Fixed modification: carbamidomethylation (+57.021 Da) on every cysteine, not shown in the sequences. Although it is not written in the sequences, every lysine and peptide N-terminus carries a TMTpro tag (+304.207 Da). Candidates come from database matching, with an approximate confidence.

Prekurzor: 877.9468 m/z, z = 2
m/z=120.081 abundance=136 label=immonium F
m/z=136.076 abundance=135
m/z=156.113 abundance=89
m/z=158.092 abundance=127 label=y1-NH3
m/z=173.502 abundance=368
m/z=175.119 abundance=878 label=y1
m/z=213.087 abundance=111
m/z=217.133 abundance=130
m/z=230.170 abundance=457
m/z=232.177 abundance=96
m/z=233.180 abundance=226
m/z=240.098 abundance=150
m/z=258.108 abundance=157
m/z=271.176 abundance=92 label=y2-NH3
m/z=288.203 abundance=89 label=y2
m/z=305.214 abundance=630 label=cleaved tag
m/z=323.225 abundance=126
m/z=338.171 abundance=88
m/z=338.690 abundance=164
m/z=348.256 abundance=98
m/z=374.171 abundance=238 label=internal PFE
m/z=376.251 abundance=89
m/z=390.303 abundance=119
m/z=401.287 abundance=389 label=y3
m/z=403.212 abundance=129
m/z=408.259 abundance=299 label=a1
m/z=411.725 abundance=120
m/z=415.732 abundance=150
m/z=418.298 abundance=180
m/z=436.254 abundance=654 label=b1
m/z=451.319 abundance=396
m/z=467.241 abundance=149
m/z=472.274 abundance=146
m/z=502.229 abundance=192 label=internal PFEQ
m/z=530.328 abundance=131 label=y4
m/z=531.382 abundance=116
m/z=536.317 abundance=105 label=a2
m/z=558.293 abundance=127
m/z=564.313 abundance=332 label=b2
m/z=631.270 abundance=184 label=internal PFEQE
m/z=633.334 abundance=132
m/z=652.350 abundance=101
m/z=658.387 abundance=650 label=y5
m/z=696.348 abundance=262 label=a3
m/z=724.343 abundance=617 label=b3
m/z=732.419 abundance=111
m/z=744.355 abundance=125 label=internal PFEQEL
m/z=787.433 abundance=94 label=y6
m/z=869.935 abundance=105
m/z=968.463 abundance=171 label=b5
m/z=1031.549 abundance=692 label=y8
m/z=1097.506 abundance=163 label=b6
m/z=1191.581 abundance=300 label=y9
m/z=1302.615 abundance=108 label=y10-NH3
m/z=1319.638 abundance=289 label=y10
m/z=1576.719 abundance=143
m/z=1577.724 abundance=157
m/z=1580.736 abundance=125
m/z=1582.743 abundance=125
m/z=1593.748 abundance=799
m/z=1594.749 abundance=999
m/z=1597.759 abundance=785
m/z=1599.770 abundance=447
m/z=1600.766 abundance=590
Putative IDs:
1. MQCPFEQELLR 0.99
PTMs: only the fixed ones
Chemical formula: C70[13C]7H124N18[15N]2O22S2
Monoisotopic mass: 1753.8816 Da
Error: -1.5 ppm
Bond coverage: 9 of 10
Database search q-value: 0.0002
Measured neutral mass: 1753.879 Da

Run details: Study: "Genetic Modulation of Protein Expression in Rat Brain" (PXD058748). This one is from Rattus norvegicus. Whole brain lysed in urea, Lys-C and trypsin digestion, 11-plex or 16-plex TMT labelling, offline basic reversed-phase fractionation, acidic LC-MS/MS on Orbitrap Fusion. Conditions of this sample: material: whole brain. Digestion enzyme: trypsin. Instrument: Orbitrap Fusion (fragmentation by HCD).